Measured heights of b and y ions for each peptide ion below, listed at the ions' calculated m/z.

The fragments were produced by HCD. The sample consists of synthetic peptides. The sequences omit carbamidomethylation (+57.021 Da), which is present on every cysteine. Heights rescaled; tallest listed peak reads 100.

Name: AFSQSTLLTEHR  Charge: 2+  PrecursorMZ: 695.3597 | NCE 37
175.119;45 = y1|219.113;48 = b2|306.145;7 = b3
312.178;64 = y2|384.722;1 = y6²⁺|434.203;1 = b4
441.220;15 = y3|542.268;57 = y4|655.352;65 = y5
768.436;50 = y6|869.484;58 = y7|956.516;100 = y8
1084.575;18 = y9|1171.607;51 = y10|1318.675;2 = y11

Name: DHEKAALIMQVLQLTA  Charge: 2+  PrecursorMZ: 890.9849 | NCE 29
191.103;10 = y2|253.093;13 = b2|304.187;8 = y3
382.136;14 = b3|432.245;15 = y4|439.740;2 = b8²⁺
505.260;6 = b9²⁺|510.231;6 = b4|545.329;6 = y5
569.290;67 = b10²⁺|581.268;7 = b5|618.824;100 = b11²⁺
652.305;19 = b6|675.366;48 = b12²⁺|739.395;81 = b13²⁺
765.389;29 = b7|772.456;2 = y7|795.937;45 = b14²⁺
846.461;25 = b15²⁺|878.473;51 = b8|903.497;5 = y8
1009.514;21 = b9|1137.572;22 = b10|1236.641;21 = b11
1349.725;16 = b12|1477.783;4 = b13

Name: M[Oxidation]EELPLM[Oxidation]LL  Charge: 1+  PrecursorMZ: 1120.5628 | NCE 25
277.085;4 = b2|392.221;6 = y3|406.128;6 = b3
519.212;9 = b4|602.358;100 = y5|616.265;2 = b5
715.442;12 = y6|729.349;7 = b6|876.384;13 = b7
989.468;18 = b8

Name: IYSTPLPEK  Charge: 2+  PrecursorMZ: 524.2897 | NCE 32
147.113;7 = y1|277.155;26 = b2|373.208;94 = y3
486.292;5 = y4|583.345;45 = y5|684.393;10 = y6
771.425;100 = y7|772.424;27 = b7|934.488;41 = y8

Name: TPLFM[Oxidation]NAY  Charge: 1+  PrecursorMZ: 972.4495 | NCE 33
199.108;36 = b2|312.192;100 = b3|367.161;13 = y3
459.260;72 = b4|514.197;12 = y4|606.296;32 = b5
661.265;8 = y5|720.339;22 = b6|774.349;12 = y6
791.376;27 = b7|871.402;17 = y7

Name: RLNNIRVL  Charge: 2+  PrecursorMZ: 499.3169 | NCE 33
132.102;14 = y1|231.170;13 = y2|270.192;5 = b2
306.185;5 = b5²⁺|384.235;100 = b3|387.271;3 = y3
433.770;14 = b7²⁺|498.278;51 = b4|500.355;7 = y4
611.362;25 = b5|614.398;6 = y5|728.441;25 = y6
841.525;30 = y7